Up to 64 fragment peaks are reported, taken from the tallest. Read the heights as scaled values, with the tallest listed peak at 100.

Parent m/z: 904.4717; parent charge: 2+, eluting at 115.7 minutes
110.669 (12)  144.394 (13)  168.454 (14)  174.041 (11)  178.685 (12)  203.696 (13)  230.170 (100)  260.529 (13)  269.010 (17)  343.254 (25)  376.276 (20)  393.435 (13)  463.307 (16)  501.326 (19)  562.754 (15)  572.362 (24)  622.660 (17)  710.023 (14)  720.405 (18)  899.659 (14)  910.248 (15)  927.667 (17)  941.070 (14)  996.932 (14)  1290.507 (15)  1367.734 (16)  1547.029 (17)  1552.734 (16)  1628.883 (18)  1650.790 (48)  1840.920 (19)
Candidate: (+229.16)-LSAAEEEEQESK(+229.16) (99%)
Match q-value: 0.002; Protein: Myomesin 2 (MYOM2, G1T4T6); Position in protein: 80-91
Fragment ions:
230.17,intact tag
343.25,b1+
376.28,y1+
463.31,y2+
501.33,b3+
572.36,b4+
720.41,y4+

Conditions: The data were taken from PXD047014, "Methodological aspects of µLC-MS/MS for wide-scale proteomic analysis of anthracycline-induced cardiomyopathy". Sample source (organism): Oryctolagus cuniculus. Recorded for this sample: strain: New Zealand White; material: left ventricular myocardium; tmt channels: daunorubicin-treated and saline control, 3 animals each. Digestion enzyme: trypsin. Acquisition details: instrument Q Exactive, fragmentation HCD.